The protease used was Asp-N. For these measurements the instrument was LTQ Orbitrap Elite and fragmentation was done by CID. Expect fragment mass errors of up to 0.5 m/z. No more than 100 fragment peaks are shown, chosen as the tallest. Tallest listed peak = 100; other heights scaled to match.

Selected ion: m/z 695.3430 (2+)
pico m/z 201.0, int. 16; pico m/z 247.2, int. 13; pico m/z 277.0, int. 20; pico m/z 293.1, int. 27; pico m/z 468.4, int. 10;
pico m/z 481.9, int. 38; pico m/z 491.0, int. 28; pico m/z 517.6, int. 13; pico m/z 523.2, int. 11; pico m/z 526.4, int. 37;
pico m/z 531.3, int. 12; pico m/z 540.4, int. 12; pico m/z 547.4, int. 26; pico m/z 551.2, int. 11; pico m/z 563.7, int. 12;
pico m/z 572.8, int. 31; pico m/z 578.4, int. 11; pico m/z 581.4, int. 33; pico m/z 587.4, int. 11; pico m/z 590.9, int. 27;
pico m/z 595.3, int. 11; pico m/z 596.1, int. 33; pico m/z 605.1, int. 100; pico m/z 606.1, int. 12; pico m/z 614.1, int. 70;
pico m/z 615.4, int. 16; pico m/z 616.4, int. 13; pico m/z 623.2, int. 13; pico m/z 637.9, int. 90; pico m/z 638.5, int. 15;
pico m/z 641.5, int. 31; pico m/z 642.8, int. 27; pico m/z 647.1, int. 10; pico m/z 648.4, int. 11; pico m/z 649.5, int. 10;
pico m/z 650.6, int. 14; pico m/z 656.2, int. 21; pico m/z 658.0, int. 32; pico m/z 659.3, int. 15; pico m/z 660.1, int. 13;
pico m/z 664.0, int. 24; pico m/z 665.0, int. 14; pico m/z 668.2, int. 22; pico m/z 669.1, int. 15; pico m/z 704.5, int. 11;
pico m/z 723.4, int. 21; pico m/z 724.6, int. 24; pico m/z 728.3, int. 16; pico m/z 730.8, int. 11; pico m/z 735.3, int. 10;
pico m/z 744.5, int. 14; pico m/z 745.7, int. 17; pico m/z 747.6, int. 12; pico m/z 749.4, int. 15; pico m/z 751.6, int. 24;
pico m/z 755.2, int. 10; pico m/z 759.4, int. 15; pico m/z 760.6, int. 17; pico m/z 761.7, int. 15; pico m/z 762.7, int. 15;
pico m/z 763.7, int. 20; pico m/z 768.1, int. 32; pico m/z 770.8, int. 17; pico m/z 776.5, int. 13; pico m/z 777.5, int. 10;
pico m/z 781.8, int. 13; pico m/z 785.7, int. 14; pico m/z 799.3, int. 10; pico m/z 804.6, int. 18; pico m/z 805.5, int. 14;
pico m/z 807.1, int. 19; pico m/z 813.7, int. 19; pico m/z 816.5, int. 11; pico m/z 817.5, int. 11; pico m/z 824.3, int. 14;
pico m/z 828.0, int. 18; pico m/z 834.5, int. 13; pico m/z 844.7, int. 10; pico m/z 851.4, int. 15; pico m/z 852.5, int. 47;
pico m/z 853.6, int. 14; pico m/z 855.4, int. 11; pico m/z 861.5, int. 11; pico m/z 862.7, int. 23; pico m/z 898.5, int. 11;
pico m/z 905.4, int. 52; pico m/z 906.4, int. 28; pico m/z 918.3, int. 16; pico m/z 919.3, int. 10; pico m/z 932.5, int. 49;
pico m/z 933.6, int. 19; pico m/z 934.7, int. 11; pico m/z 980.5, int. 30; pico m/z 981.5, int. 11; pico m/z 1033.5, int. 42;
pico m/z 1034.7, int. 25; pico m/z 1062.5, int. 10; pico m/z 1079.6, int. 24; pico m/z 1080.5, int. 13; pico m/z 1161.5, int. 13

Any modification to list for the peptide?
None.

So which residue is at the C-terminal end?
Tyrosine [Y].

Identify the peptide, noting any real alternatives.
- DLQKRYGAFEY	very strong

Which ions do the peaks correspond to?
y6+ at 749.4, y7+ at 905.4, y8+ at 1033.5, y9+ at 1161.5, y9++ at 581.4, y10++ at 637.9, b5+ at 641.5, b7+ at 861.5, b8+ at 932.5, b9+ at 1079.6, b10++ at 605.1, y2-H2O+ at 293.1, a2+ at 201.0, y7+ iso1 at 906.4, b8+ iso1 at 933.6, y8+ iso1 at 1034.7, b9+ iso1 at 1080.5

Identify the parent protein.
Adenylosuccinate synthetase (ade2, Q02787), residues 180 to 190.

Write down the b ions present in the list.
b5, b7, b8, b9 and b10.